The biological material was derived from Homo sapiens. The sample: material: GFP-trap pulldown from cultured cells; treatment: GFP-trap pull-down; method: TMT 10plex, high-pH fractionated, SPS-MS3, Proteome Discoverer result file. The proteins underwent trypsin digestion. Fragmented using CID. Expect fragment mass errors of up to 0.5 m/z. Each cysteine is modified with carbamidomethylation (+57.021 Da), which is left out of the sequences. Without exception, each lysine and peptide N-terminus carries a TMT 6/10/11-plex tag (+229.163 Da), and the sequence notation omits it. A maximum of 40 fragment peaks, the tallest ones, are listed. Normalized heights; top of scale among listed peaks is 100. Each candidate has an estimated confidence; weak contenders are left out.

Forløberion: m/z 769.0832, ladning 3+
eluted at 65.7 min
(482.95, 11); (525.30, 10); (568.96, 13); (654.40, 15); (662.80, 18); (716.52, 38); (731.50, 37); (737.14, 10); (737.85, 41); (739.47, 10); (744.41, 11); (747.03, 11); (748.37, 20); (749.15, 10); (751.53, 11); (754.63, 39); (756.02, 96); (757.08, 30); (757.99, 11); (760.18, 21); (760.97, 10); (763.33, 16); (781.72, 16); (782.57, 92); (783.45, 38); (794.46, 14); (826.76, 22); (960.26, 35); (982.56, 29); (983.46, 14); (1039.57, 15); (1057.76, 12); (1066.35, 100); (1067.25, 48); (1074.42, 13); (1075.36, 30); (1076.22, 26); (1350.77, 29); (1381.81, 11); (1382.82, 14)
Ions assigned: b18^2+ 1066.35, b12-18^2+ 716.52, b16^2+ 960.26, b7 982.56, y15^2+ 826.76, y12^2+ 662.80, parent-18^3+ 763.33, b4 654.40, y9-17 1039.57, b7 iso1 983.46, b9^2+ 568.96, b3 525.30, y6-18 or a5 739.47
Proposed sequence: GTHELTNPGIAEVTIRPDR
Match probability: 90%
Lower-ranked matches: -
Error: -4.8 ppm
Share of listed intensity explained: 32%
Bonds covered: 6 of 18
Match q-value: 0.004
Neutral mass: 2304.228 Da
Residues the ladder does not order: G1-H3, L5-N7, P8-G9, I10-R16, P17-D18